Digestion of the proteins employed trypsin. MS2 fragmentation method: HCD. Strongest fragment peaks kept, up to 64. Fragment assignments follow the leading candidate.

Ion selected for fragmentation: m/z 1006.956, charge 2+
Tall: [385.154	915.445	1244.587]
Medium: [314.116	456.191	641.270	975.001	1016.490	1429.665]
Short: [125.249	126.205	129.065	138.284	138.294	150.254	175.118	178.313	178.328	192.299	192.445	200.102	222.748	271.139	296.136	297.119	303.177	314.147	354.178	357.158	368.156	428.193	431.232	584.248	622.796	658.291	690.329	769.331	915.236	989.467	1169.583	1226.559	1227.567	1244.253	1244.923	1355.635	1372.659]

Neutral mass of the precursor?
M = (m/z − 1.00728) × 2 = 2011.897 Da.

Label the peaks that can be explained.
{"y1": 175.12, "int(AQ)": 200.10, "int(AAQ)": 271.14, "y2": 303.18, "b3": 314.12, "int(QGQ)": 314.15, "int(PQQ)": 354.18, "a4": 357.16, "b4": 385.15, "a5": 428.19, "y3": 431.23, "b5": 456.19, "b6": 584.25, "y10^2": 622.80, "b7": 641.27, "y5": 690.33, "b8": 769.33, "y7": 915.45, "y8": 1016.49, "y10-17": 1227.57, "y10": 1244.59, "y12": 1429.67}

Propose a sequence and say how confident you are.
[Gln->pyro-Glu]-QAMAAQGQPMTPQQMQQR
Confidence in the match: very strong, 99%

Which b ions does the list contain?
b3, b4, b5, b6, b7 and b8.

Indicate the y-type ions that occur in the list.
y1, y2, y3, y5, y7, y8, y10 and y12.